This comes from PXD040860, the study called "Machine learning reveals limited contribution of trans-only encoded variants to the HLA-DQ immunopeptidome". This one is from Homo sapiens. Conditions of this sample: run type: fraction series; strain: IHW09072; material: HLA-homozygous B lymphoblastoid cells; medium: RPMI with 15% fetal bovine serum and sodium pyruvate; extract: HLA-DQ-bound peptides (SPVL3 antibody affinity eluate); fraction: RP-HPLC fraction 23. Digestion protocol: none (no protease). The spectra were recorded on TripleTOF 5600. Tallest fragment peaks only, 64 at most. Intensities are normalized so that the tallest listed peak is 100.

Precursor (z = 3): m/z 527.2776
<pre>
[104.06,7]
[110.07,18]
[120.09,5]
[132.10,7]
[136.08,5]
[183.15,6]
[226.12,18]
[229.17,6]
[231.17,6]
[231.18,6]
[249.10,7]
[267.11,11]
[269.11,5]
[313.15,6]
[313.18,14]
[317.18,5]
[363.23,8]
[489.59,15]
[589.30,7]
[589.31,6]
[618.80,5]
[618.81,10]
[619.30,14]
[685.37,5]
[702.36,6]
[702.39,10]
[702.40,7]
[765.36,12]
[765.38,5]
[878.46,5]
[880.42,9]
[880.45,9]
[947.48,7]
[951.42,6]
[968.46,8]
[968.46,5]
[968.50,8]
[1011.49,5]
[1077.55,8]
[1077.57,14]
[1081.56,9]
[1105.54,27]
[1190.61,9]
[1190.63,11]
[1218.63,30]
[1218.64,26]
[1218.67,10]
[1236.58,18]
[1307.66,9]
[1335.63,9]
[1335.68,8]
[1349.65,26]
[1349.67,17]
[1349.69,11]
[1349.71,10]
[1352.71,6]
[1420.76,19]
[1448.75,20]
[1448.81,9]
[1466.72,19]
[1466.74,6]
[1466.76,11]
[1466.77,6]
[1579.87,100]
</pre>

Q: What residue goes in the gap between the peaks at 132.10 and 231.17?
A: Subtraction gives 99.07, which matches the residue mass of valine (V) (99.07).

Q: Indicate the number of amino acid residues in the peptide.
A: Residues: 13.

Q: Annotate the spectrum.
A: 1218.63: b10; 1448.75: b12; 110.07: imm(H); 1349.67: b11; 1190.63: a10; 702.39: b6; 1081.56: b9; 589.30: b5; 132.10: y1; 1466.74: y12; 183.15: a2; 231.17: y2; 136.08: imm(Y); 765.38: y6; 878.46: y7

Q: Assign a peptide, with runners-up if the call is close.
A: LPQSYLIHEHMVI (prob. 99%)

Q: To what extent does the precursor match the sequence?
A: The theoretical value, m/z 527.2816, yields a relative error of -7.5 ppm.